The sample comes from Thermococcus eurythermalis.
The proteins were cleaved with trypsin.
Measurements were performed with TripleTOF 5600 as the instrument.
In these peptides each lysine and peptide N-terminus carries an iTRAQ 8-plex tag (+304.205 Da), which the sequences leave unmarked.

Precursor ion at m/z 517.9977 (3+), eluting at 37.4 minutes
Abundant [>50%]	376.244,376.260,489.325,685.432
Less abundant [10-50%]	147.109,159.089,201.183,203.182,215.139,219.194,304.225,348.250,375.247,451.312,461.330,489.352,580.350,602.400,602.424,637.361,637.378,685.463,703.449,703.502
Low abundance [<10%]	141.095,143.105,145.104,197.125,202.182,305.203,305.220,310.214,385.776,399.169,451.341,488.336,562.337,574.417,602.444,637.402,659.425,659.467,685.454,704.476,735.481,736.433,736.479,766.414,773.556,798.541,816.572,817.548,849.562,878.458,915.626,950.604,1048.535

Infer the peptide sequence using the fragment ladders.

The precursor's neutral mass is 1550.971 Da, given m/z 517.9977 and charge 3+.

From a start of water plus a proton (19.018), the y ions read from the C-terminal end:
y1 451.312: +432.294 = K(+304.21)
y2 580.350: +129.038 = E
y3 637.378: +57.028 = G
y4 736.433: +99.055 = V
The last y ion falls 815.55 short of MH+, which corresponds to an unassigned stretch

Beginning at a proton (1.007), read the b ions from the N-terminus:
b1 376.244: +375.237 = A with the terminal +304.21
b2 489.325: +113.081 = L/I
b3 602.424: +113.099 = L/I
b5 816.572: +214.148 = perhaps L/I + T (order unknown)
b6 915.626: +99.054 = V
From the end of the b ladder to the whole peptide (MH+, less water): 618.34 = an unassigned stretch

Reading, N- to C-terminus: ALL[214.148 Da]VGEK (unresolved stretches are given as masses). Leu and Ile weigh the same, so both are written L.

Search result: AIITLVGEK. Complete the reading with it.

Gap 214.148 -> TL (214.132)
Total: 1550.986 Da calculated, 1550.971 Da from the precursor.

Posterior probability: 0.99
Peaks accounted for:
  451.31 y1
  580.35 y2
  637.38 y3
  736.43 y4
  849.56 y5
  950.60 y6
  376.24 b1
  489.33 b2
  602.42 b3
  703.45 b4
  816.57 b5
  915.63 b6
  562.34 y2-H2O
  685.45 b4-H2O
  798.54 b5-H2O
  348.25 a1
  461.33 a2
  574.42 a3
  197.13 internal-IT-H2O
  215.14 internal-IT